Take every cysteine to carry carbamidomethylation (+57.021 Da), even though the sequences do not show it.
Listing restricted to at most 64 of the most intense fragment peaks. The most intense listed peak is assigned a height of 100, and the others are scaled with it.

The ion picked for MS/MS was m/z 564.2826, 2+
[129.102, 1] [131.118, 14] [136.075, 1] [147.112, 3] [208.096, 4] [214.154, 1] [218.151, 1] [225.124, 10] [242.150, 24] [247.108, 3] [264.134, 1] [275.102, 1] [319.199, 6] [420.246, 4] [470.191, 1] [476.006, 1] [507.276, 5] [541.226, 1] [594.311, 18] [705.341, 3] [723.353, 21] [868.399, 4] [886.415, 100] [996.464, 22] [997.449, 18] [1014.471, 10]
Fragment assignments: y1-H2O+ (129.10); imm Y (136.08); y1+ (147.11); a2+ (214.15); y2+ (218.15); b2-NH3+ (225.12); b2+ (242.15); y3+ (319.20); y4+ (420.25); y5+ (507.28); y6+ (594.31); y7-H2O+ (705.34); y7+ (723.35); y8-H2O+ (868.40); y8+ (886.42); y9-H2O+ (996.46); y9-NH3+ (997.45); y9+ (1014.47)
Call: IQYESSTTAK [almost certain]
Mods: none; Elemental formula: C48H78N12O19; Theoretical neutral mass: 1126.5506 Da; Error: +0.0 ppm; Share of listed intensity explained: 91%; Cleavages seen: 9 of 9; Protein: Uncharacterized protein LOC113495683 (LOC113495683, A0A7E5VPU8); Protein positions: 54-63; Protein's organism: Trichoplusia ni; Neutral mass: 1126.551 Da; Order taken from the database: none

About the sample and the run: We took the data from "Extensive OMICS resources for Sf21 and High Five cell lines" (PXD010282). Species in the dataset: Spodoptera frugiperda and Trichoplusia ni. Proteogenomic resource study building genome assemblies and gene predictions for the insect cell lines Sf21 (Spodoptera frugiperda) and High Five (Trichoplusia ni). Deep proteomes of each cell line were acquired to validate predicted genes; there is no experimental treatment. Conditions of this sample: strain: High Five; material: cells; extract: tryptic peptides, high pH reversed-phase prefractionated; method: MaxQuant Andromeda peak list, HCD FTMS. Proteolysis was carried out with trypsin. Fragment peaks have been charge-reduced to 1+ wherever their charge could be determined.